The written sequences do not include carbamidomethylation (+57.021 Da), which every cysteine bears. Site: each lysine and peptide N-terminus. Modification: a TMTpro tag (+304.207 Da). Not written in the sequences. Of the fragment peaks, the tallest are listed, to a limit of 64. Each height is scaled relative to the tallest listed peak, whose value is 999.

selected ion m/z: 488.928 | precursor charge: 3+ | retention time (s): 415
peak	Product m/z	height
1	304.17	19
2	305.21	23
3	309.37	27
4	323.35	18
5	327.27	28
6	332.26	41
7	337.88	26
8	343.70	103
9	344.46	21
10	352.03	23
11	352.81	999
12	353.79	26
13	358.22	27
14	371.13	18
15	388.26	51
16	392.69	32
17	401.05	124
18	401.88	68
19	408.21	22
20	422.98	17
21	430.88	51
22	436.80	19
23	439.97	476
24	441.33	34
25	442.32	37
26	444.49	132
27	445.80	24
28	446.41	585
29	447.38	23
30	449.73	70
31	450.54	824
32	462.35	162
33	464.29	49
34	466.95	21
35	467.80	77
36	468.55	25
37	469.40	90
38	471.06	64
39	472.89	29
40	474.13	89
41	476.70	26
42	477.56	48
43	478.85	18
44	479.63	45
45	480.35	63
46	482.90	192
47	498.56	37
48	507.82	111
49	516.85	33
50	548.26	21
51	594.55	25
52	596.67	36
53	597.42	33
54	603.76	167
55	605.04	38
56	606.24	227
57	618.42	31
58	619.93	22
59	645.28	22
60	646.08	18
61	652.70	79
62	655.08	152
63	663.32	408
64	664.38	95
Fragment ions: b4-H3PO4++ (352.81); b5++ (450.54); prec-H2O+++ (482.90); b6++ (507.82); y3 (663.32); y3 isotope (664.38)
Matches:
  RSSS[+79.9663]PDK (60%)
  RSS[+79.9663]SPDK (15%)
  RS[+79.9663]SSPDK (10%)
Too few site-determining ions to place the modification firmly.

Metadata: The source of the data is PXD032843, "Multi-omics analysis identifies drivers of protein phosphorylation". Derived from Mus musculus. Sample details: strain: Collaborative Cross strains (mixed in multiplex); material: kidney; treatment: fasted 6 hours; extract: Fe-NTA phosphopeptide enrichment; multiplexed samples: male and female mice of 58 Collaborative Cross strains plus pooled reference. Digestion: trypsin. Fragmented using CID. Fragment m/z values are accurate only to about 0.5.